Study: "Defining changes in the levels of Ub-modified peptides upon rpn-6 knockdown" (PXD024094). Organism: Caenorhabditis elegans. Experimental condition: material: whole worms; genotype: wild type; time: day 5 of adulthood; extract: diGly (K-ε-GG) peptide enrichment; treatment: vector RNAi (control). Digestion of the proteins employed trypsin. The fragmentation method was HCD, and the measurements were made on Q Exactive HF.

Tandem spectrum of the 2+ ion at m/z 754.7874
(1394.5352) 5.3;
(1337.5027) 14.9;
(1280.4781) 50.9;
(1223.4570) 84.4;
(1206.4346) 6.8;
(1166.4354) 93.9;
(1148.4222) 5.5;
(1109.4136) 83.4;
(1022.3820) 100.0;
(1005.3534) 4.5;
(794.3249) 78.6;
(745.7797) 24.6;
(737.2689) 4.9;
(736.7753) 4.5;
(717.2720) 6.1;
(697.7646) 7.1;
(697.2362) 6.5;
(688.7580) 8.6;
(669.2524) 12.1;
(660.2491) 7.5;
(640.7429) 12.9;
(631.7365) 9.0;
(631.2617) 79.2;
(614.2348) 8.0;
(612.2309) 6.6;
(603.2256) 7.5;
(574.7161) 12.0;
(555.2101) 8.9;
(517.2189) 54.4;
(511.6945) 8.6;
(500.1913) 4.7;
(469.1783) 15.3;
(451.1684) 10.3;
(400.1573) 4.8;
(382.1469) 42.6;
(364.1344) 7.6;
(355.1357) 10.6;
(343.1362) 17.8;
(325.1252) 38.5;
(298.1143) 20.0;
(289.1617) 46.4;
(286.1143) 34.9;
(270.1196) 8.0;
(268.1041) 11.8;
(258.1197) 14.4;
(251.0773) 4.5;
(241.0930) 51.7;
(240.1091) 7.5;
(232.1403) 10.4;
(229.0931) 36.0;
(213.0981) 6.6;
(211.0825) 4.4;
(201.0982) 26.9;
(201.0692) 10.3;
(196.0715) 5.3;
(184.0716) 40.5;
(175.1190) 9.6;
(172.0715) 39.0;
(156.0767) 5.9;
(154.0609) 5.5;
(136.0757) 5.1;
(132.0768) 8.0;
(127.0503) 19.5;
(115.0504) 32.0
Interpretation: GGGGGGGSC[Nethylmaleimide]YNC[Nethylmaleimide]GGR (99%)
Elemental formula: C58H85N21O23S2 | Monoisotopic mass: 1507.5569 Da | Precursor error: +2.2 ppm | Intensity explained: 84% | Bonds covered: 13 of 14 | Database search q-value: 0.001 | From protein: CCHC-type domain-containing protein (CELE_K08D12.3, Q966I7) | Protein positions: 61-75
Annotation: y1 175.1190, y2 232.1403, y3 289.1617, y4 517.2189, y5 631.2617, y6 794.3249, y7 1022.3820, y7^2 511.6945, y8 1109.4136, y8^2 555.2101, y9 1166.4354, y10 1223.4570, y10^2 612.2309, y11 1280.4781, y11^2 640.7429, y12 1337.5027, y12^2 669.2524, y13^2 697.7646, b2 115.0504, b3 172.0715, b4 229.0931, b5 286.1143, b6 343.1362, b7 400.1573, y4-NH3 500.1913, y5-NH3 614.2348, y7-NH3 1005.3534, y9-H2O 1148.4222, y9-H2O^2 574.7161, y10-NH3 1206.4346, y10-H2O^2 603.2256, y11-H2O^2 631.7365, y12-H2O^2 660.2491, y13-H2O^2 688.7580, y14-H2O^2 717.2720, b3-H2O 154.0609, b4-H2O 211.0825, b5-H2O 268.1041, b6-H2O 325.1252, b7-H2O 382.1469, b8-H2O 469.1783, b9-H2O 697.2362, a4 201.0982, a5 258.1197, parent-H2O^2 745.7797, imm. Y 136.0757